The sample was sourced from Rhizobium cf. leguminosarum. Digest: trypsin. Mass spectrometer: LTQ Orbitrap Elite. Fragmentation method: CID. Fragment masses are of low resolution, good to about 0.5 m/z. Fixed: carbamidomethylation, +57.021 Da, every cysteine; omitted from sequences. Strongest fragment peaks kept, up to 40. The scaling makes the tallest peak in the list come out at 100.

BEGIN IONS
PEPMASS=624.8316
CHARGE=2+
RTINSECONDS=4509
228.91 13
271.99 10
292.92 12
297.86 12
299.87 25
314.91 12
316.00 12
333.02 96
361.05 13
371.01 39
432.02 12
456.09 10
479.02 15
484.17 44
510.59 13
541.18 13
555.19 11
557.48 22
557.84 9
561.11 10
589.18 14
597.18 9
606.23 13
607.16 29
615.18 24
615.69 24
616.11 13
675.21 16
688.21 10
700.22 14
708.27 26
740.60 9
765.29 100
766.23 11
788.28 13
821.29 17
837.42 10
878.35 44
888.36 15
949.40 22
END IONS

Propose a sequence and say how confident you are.
DLAAIGFEASVR
Match confidence: 0.99
Not ruled out: none close

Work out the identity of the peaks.
b2 (228.91), a3 (271.99), y3 (361.05), b4 (371.01), y4 (432.02), a5 (456.09), b5 (484.17), b6 (541.18), y5 (561.11), prec-H2O(2+) (615.69), b7 (688.21), y6 (708.27), y7 (765.29), y7 13C (766.23), y8 (878.35), b9 (888.36), y9 (949.40)

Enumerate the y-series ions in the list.
y3, y4, y5, y6, y7, y8 and y9.

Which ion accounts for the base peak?
m/z 765.29 = y7; the last 7 residues (GFEASVR), charge 1+.